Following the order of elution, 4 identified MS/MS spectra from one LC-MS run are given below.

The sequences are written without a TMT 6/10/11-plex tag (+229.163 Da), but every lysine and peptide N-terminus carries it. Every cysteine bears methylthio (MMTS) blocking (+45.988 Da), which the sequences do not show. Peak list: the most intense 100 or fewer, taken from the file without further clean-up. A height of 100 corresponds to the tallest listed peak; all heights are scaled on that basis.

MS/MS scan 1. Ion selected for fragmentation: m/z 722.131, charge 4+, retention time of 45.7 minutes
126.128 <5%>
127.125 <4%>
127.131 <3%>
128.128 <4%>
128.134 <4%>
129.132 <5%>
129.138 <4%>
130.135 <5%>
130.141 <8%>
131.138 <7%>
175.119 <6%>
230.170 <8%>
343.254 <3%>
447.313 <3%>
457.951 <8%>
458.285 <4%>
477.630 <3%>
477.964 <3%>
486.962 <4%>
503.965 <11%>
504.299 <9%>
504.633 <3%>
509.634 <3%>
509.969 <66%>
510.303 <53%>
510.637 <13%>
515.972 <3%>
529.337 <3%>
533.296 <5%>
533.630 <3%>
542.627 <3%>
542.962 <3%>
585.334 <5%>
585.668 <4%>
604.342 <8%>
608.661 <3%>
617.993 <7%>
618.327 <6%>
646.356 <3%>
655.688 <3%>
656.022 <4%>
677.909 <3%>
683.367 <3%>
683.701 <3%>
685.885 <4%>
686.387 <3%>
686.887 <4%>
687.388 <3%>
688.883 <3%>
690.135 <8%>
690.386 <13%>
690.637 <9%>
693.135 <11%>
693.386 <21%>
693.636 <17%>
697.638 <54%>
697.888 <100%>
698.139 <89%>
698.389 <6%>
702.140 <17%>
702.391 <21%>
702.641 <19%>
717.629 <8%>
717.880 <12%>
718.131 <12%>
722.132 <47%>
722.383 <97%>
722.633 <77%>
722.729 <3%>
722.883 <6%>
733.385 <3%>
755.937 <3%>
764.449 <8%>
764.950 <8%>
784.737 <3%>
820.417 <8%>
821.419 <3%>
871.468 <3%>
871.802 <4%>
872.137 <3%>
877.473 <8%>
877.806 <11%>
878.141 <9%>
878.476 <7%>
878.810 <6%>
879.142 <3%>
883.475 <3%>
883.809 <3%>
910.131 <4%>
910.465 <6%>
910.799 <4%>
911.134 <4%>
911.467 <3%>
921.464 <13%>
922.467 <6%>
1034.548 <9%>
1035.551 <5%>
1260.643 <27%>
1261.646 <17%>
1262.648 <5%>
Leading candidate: LVKEESARSS[Phospho]PELTSESLTQR (very likely) / LVKEESARS[Phospho]SPELTSESLTQR (long shot)
The peaks do not settle the modification site.
Ion assignments for the leading candidate: 697.89 precursor-H3PO4++++ 13C | 722.38 precursor++++ 13C | 698.14 precursor-H3PO4++++ 13C2 | 722.63 precursor++++ 13C2 | 697.64 precursor-H3PO4++++ | 722.13 precursor++++ | 1260.64 y11 | 1261.65 y11 13C | 921.46 y8 | 717.88 precursor-NH3++++ | 718.13 precursor-NH3++++ 13C | 1034.55 y9 | 820.42 y7 | 764.45 b10-H3PO4++ | 604.34 y5 | 457.95 b8+++ | 130.14 tag reporter | 764.95 b10-H3PO4++ 13C | 230.17 tag ion | 717.63 precursor-H2O++++ | 617.99 b12+++ | 131.14 tag reporter | 618.33 b12+++ 13C | 922.47 y8 13C | 698.39 precursor-H3PO4++++ 13C3 | 175.12 y1 | 722.88 precursor++++ 13C3 | 1035.55 y9 13C | 126.13 tag reporter | 129.13 tag reporter | 130.14 tag reporter | 1262.65 y11 13C2 | 128.13 tag reporter | 128.13 tag reporter | 129.14 tag reporter | 458.29 b8+++ 13C | 127.13 tag reporter | 486.96 b9+++ | 656.02 b13+++ 13C | 127.13 tag reporter | 529.34 b5++ | 542.63 b10+++ | 542.96 b10+++ 13C | 655.69 b13+++ | 821.42 y7 13C | 733.39 y6 | 343.25 b1 | 677.91 b8-NH3++

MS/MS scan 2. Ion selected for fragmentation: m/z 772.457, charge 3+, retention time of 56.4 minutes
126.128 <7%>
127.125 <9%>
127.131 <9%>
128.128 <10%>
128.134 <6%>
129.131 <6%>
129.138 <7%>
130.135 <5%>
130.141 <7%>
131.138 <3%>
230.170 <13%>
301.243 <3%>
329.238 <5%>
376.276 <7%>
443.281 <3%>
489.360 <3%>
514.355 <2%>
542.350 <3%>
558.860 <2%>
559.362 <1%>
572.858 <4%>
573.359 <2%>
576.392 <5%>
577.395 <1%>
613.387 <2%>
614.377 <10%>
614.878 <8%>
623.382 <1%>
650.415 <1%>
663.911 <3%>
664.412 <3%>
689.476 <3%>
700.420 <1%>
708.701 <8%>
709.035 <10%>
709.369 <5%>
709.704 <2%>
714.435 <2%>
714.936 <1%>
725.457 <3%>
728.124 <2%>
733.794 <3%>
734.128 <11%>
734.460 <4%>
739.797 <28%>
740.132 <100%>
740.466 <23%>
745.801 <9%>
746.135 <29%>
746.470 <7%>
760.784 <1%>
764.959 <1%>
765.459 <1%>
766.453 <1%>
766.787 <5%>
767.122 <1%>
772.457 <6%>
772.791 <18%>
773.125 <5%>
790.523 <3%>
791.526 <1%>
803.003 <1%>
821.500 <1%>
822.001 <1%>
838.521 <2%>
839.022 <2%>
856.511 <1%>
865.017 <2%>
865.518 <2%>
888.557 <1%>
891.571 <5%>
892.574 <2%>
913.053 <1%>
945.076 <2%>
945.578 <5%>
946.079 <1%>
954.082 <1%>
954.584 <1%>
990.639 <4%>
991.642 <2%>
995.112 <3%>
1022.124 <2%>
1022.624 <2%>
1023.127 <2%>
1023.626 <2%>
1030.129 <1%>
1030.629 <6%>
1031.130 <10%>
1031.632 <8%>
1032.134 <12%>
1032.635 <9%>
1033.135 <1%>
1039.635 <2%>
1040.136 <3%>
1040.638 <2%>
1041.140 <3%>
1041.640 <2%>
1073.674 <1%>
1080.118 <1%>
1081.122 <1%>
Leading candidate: VNVASSKT[Phospho]VTTLSIK (very likely) / VNVASS[Phospho]KTVTTLSIK (long shot)
The peaks do not settle the modification site.
Ion assignments for the leading candidate: 739.80 precursor-H3PO4+++ | 230.17 tag ion | 128.13 tag reporter | 614.38 b8-H3PO4++ | 127.13 tag reporter | 127.13 tag reporter | 614.88 b8-H3PO4++ 13C | 129.14 tag reporter | 376.28 y1 | 130.14 tag reporter | 126.13 tag reporter | 129.13 tag reporter | 772.46 precursor+++ | 128.13 tag reporter | 130.14 tag reporter | 576.39 y3 | 891.57 y6 | 329.24 b1 | 766.79 precursor-NH3+++ | 572.86 b7++ | 990.64 y7 | 664.41 b9-H3PO4++ 13C | 301.24 a1 | 663.91 b9-H3PO4++ | 443.28 b2 | 542.35 b3 | 790.52 y5 | 489.36 y2 | 131.14 tag reporter | 689.48 y4 | 892.57 y6 13C | 514.36 a3 | 945.08 y14-H3PO4++ | 613.39 b4 | 991.64 y7 13C | 839.02 y12-H3PO4++ 13C | 573.36 b7++ 13C | 865.02 b13-H3PO4++ | 714.44 b10-H3PO4++ | 865.52 b13-H3PO4++ 13C | 838.52 y12-H3PO4++ | 1073.67 y8-H3PO4 | 766.45 precursor-H2O+++ | 822.00 b12-H3PO4++ 13C | 764.96 y9++ | 700.42 b5 | 821.50 b12-H3PO4++ | 767.12 precursor-NH3+++ 13C | 577.40 y3 13C | 765.46 y9++ 13C | 714.94 b10-H3PO4++ 13C | 803.00 y11-H3PO4++ | 791.53 y5 13C

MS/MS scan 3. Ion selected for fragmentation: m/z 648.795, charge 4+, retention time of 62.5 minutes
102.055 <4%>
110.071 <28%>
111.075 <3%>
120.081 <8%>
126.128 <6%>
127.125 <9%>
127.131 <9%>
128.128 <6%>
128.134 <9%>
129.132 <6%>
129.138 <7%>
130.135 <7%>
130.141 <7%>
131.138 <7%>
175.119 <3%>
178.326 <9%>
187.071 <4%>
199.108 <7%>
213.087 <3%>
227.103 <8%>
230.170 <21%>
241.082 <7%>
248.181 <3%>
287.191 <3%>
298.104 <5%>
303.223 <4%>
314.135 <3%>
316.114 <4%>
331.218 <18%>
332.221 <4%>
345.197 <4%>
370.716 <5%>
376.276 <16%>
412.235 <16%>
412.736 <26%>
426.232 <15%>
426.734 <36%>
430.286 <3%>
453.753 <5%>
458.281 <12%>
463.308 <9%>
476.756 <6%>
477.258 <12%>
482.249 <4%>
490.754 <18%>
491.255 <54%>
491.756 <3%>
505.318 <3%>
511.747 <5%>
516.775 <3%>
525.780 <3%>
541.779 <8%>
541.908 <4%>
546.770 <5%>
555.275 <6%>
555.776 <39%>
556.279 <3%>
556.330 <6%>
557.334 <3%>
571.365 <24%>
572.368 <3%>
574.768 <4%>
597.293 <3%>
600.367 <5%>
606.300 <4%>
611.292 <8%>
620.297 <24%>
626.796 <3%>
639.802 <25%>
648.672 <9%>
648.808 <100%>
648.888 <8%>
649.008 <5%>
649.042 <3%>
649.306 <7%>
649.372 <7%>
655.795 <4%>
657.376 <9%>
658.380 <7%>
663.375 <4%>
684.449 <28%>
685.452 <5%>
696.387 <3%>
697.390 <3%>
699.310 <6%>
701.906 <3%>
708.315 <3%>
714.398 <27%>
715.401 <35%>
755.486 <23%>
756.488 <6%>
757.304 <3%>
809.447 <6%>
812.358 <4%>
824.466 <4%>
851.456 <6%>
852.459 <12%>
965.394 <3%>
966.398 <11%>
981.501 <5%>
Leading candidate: DIILAPESCEGS[Phospho]PSS[Phospho]AHSK (very likely) / DIILAPESCEGSPS[Phospho]S[Phospho]AHSK (long shot)
The peaks do not settle the modification site.
Ion assignments for the leading candidate: 110.07 imm H | 684.45 b4 | 571.37 b3 | 755.49 b5 | 230.17 tag ion | 376.28 y1 | 458.28 b2 | 463.31 y2 | 127.13 tag reporter | 128.13 tag reporter | 127.13 tag reporter | 130.14 tag reporter | 130.14 tag reporter | 129.14 tag reporter | 131.14 tag reporter | 129.13 tag reporter | 126.13 tag reporter | 128.13 tag reporter | 756.49 b5 13C | 685.45 b4 13C | 511.75 y7++ | 370.72 y5-H3PO4++ | 600.37 y3 | 102.06 imm E | 345.20 b1 | 574.77 y9-H3PO4++ | 430.29 a2 | 572.37 b3 13C | 111.08 imm H 13C | 757.30 y12-H3PO4++ | 314.14 int(PES)

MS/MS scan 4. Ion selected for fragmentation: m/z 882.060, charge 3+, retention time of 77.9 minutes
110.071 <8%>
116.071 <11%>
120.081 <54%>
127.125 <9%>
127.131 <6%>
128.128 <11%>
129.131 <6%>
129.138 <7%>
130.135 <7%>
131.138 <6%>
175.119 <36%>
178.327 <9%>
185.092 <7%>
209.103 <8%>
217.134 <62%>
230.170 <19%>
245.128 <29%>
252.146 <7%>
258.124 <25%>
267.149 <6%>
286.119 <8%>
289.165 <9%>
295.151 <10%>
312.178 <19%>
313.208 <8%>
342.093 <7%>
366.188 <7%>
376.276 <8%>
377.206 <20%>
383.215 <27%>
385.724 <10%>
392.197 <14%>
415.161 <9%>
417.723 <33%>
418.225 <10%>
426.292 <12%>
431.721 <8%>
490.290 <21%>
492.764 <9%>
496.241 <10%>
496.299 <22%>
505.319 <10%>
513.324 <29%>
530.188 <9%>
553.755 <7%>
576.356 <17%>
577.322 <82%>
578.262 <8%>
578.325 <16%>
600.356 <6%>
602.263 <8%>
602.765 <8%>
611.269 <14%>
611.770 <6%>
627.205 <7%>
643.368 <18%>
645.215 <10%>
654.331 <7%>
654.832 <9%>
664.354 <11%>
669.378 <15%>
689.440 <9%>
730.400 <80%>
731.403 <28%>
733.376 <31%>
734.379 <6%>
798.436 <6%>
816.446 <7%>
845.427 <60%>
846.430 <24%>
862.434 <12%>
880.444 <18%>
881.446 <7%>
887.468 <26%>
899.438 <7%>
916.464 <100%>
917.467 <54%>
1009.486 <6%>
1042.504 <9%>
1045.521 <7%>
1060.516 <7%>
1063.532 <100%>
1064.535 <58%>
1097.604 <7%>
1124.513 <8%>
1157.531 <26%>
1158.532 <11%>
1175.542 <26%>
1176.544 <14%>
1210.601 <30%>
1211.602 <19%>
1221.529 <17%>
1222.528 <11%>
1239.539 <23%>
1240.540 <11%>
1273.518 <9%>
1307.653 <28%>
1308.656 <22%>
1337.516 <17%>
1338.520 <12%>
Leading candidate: M[Oxidation]LSSS[Phospho]FEDDPFFADSFLAHR (very likely)
Ion assignments: 916.46 y8 | 1063.53 y9 | 577.32 b3 | 730.40 y6 | 217.13 int(PF-CO) | 845.43 y7 | 1064.54 y9 13C | 917.47 y8 13C | 120.08 imm F | 175.12 y1 | 733.38 b5-H3PO4 | 1210.60 y10 | 245.13 int(PF) | 513.32 b3-CH4SO | 731.40 y6 13C | 1307.65 y11 | 383.22 y3 | 846.43 y7 13C | 1239.54 b9-H3PO4 | 1308.66 y11 13C | 496.30 y4 | 490.29 b2 | 377.21 b1 | 230.17 tag ion | 1211.60 y10 13C | 312.18 y2 | 643.37 y5 | 880.44 b6-H3PO4 | 1337.52 b9 | 578.33 b3 13C | 392.20 int(PFF) | 426.29 b2-CH4SO | 1338.52 b9 13C | 1240.54 b9-H3PO4 13C | 128.13 tag reporter | 664.35 b4 | 295.15 y2-NH3 | 1273.52 b9-CH4SO | 654.83 y11++ 13C | 127.13 tag reporter | 209.10 int(AH) | 1124.51 b8-H3PO4 | 110.07 imm H | 578.26 int(PFFAD) | 654.33 y11++ | 129.14 tag reporter | 881.45 b6-H3PO4 13C | 899.44 y8-NH3 | 366.19 y3-NH3 | 1045.52 y9-H2O | 130.14 tag reporter | 131.14 tag reporter | 1009.49 b7-H3PO4 | 600.36 b4-CH4SO | 127.13 tag reporter | 734.38 b5-H3PO4 13C | 129.13 tag reporter

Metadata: The sample was sourced from Mus musculus. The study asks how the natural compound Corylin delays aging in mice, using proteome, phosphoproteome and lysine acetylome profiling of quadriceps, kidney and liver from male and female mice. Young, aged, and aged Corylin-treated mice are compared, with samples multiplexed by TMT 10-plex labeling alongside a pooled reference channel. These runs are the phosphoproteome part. Conditions of this sample: strain: C57BL/6J; material: quadriceps muscle; extract: TiO2 phosphopeptide enrichment (acetyl-lysine flow-through); sex: male; mixed groups: young, aged, aged + Corylin, pooled reference. Digestion: trypsin. The mass spectrometer used for acquisition was Orbitrap Fusion Lumos.